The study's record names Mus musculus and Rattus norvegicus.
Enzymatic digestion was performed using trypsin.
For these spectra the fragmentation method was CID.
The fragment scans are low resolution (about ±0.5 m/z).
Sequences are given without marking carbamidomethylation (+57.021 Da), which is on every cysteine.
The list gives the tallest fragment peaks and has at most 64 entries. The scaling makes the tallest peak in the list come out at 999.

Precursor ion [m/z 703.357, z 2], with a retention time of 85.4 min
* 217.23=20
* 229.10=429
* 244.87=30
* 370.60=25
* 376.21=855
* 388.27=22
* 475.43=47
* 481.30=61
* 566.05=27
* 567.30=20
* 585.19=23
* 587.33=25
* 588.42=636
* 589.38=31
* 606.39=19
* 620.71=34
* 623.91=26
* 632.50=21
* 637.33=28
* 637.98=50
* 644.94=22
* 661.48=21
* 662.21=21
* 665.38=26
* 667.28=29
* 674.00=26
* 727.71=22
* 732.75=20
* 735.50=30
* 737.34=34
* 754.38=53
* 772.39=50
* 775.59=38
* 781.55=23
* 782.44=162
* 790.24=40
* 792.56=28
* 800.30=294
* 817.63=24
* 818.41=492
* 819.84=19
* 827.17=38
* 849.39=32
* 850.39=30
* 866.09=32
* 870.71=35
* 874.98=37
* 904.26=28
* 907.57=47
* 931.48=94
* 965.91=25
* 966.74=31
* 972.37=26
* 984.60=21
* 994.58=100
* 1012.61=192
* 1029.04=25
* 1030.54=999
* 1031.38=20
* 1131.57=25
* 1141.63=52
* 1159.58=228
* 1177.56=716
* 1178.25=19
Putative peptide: YSTFS(fo)GFLVFPL (0.85); alternatively anything else (0.15)
PTMs: formylation on S5; Intensity explained: 77%; Bonds covered: 7 of 11; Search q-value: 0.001; Precursor neutral mass: 1404.699 Da; Residues whose order the peaks leave open: Y1-F4, P11-L12
Fragment annotation:
229.10  y2
376.21  y3
475.43  y4
481.30  b4-H2O
588.42  y5
589.38  y5 iso1
735.50  y6
792.56  y7
800.30  b7-H2O
818.41  b7
907.57  y8
931.48  b8
1012.61  b9-H2O
1030.54  b9
1031.38  b9 iso1
1159.58  b10-H2O
1177.56  b10